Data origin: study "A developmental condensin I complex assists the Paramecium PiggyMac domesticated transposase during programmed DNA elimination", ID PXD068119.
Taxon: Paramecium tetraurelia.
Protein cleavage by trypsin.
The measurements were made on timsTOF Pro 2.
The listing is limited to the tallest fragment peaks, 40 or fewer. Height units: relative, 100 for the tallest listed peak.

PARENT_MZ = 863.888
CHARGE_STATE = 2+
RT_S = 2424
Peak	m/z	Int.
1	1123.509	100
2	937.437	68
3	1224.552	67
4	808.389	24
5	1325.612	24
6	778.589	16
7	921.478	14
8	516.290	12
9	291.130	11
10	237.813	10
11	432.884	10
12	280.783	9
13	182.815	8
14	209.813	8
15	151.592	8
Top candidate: GTDQTTWEYEQNVR
How sure: fairly confident, 90%
PTMs: none; Theoretical neutral mass: 1725.7594 Da; Matched intensity: 76%; Bonds covered: 6 of 13; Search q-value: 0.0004; From protein: Chromosome undetermined scaffold_1, whole genome shotgun sequence (GSPATT00000301001, Q6BG04); Neutral mass: 1725.761 Da; Residues the ladder does not order: G1-Q4, Y9-E10, Q11-R14
Peak annotations:
m/z 516.290: y4
m/z 808.389: y6
m/z 937.437: y7
m/z 1123.509: y8
m/z 1224.552: y9
m/z 1325.612: y10